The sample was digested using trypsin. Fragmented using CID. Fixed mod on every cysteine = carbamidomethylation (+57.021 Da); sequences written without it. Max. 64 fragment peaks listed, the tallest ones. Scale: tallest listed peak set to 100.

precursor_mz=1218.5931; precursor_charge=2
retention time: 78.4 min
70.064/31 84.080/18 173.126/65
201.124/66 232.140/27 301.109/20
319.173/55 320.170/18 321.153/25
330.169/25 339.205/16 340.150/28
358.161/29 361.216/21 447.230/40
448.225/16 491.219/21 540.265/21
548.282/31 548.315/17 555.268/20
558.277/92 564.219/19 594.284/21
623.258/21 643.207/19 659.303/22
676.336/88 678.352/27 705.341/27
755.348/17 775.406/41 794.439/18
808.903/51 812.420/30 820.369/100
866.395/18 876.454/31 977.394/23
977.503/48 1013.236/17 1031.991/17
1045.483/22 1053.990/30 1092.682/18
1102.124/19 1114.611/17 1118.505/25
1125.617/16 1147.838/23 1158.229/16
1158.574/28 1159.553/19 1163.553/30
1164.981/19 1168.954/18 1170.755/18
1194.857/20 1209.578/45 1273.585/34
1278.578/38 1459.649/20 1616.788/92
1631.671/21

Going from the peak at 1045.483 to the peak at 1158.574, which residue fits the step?
Difference 113.091, in line with leucine or isoleucine (L/I) (residue mass 113.084).

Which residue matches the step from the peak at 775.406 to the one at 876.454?
The match is threonine (T): gap 101.048, residue mass 101.048.

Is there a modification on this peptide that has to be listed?
No modification to report.

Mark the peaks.
y2 (232.140), y3 (319.173), y4 (447.230), y5 (548.282), y6 (676.336), y7 (775.406), y8 (876.454), y9 (977.503), y11 (1163.553), y12 (1278.578), y15 (1616.788), y15^2 (808.903), y16^2 (866.395), y19^2 (1053.990), y20^2 (1118.505), b2 (201.124), b3 (330.169), b5 (558.277), b6 (705.341), b7 (820.369), b9 (1045.483), b10 (1158.574), b11 (1273.585), b13 (1459.649), y6-NH3 (659.303), b5-H2O (540.265), a2 (173.126), p-H2O^2 (1209.578), internal-PQL (339.205), internal-ELD-H2O (340.150), internal-ELD (358.161), immonium P (70.064)

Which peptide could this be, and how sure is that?
  SIELDFDPQLDGETTVQTQSGR (90%)

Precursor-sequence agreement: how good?
The calculated m/z comes out at 1218.5799, for an error of +10.8 ppm.